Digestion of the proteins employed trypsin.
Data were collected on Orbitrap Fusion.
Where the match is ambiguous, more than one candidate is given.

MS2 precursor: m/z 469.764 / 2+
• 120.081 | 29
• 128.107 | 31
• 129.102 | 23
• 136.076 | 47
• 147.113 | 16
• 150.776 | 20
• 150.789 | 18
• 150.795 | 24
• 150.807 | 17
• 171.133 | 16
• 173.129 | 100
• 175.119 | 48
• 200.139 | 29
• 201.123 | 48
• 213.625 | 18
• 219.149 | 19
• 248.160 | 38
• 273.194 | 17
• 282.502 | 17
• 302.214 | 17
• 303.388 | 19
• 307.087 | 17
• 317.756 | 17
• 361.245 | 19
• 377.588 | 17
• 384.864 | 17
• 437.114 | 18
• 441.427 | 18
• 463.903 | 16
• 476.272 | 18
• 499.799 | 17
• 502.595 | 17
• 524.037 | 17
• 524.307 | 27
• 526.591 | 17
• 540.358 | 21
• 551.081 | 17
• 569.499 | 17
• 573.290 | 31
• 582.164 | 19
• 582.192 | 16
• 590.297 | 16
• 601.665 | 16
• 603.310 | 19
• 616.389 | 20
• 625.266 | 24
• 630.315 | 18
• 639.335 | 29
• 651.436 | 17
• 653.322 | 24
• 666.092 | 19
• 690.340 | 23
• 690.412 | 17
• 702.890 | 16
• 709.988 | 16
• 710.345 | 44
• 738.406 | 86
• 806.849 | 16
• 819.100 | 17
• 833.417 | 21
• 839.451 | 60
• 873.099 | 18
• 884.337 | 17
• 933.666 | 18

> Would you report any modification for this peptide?
Nope.

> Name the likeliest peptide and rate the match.
1. VTVDYITK (confidence 99%)

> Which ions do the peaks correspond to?
| m/z | ion |
|---|---|
| 147.113 | y_1 |
| 248.160 | y_2 |
| 361.245 | y_3 |
| 524.307 | y_4 |
| 639.335 | y_5 |
| 738.406 | y_6 |
| 839.451 | y_7 |
| 201.123 | b_2 |
| 129.102 | y_1-H2O |
| 173.129 | a_2 |
| 136.076 | imm Y |

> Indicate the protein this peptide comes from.
Proteasome subunit alpha type (CHLRE_01g030850v5, A8HQI6), residues 104 to 111.

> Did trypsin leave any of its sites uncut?
It has none.

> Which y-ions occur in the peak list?
y1, y2, y3, y4, y5, y6 and y7.